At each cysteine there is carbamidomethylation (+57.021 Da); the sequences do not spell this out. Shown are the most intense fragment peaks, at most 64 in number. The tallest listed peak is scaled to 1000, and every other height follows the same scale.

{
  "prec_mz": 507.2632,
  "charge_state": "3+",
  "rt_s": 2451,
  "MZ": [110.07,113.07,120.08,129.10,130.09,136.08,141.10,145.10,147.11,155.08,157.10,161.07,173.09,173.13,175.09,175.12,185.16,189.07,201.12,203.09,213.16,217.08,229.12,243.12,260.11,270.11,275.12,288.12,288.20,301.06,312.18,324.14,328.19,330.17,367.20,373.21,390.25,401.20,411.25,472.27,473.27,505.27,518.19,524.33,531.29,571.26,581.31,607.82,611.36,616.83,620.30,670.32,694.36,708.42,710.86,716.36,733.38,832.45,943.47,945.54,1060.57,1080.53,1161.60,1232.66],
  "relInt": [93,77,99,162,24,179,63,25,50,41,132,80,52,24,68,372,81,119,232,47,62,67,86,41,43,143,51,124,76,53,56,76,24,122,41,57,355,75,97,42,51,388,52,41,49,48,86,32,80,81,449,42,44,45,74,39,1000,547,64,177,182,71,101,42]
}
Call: VGMATDLVLDDSKR
Probability: 99%
Chemical formula: C63H110N18O23S
Precursor error: -2.2 ppm
Explained intensity: 73%
Bonds covered: 12 of 13
Protein match: Thyroid hormone receptor beta (THRB, P10828)
Location: 172-185
Species: Homo sapiens
Precursor neutral mass: 1518.768 Da
Labelled peaks: 175.12 y1, 390.25 y3, 505.27 y4, 620.30 y5, 733.38 y6, 367.20 y6 2+, 832.45 y7, 945.54 y8, 473.27 y8 2+, 1060.57 y9, 1161.60 y10, 581.31 y10 2+, 1232.66 y11, 616.83 y11 2+, 710.86 y13 2+, 157.10 b2, 716.36 y6-NH3, 607.82 y11-H2O 2+, 670.32 b7-H2O, 129.10 a2, 145.10 internal-AT-CO, 155.08 internal-AT-H2O, 161.07 internal-GM-CO, 173.09 internal-AT, 175.09 internal-MA-CO, 185.16 internal-LV-CO, 189.07 internal-GM, 201.12 internal-DL-CO, 203.09 internal-MA, 213.16 internal-LV, 217.08 internal-TD, 229.12 internal-DL, 260.11 internal-GMA, 328.19 internal-DLV, 330.17 internal-TDL

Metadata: The sample was obtained from Homo sapiens. The peptide ions were fragmented by HCD.